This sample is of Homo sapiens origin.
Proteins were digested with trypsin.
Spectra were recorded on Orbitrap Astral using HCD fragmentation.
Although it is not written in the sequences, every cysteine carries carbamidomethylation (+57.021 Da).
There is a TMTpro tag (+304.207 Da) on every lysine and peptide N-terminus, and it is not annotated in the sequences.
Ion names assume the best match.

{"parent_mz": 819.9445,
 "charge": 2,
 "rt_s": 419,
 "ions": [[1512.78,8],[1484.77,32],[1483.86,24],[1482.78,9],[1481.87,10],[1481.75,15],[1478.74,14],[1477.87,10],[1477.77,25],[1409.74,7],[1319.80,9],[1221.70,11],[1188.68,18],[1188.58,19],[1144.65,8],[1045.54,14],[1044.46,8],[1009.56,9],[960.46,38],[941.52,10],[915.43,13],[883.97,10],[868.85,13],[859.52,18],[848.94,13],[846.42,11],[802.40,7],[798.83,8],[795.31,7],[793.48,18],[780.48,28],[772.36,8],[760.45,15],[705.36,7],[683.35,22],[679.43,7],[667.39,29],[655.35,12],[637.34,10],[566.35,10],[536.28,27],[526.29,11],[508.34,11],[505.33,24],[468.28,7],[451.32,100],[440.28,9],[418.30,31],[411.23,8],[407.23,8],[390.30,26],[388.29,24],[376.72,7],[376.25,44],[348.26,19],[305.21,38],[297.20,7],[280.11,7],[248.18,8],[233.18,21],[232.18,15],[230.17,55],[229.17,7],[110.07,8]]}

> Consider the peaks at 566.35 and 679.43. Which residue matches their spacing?
The separation is 113.08, consistent with leucine or isoleucine (L/I) at residue mass 113.08.

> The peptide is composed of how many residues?
It has 8 residues.

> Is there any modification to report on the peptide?
No modification to report.

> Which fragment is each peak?
451.32 is y1+, 566.35 is y2+, 679.43 is y3+, 793.48 is y4+, 376.25 is b1+, 536.28 is b2+, 683.35 is b3+, 846.42 is b4+, 960.46 is b5+, 1188.58 is b7+, 348.26 is a1+, 655.35 is a3+, 305.21 is intact tag

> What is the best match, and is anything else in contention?
ACFYNLDK, confident, 99%

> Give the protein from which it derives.
Splicing factor 45 (RBM17, Q96I25), residues 384 to 391.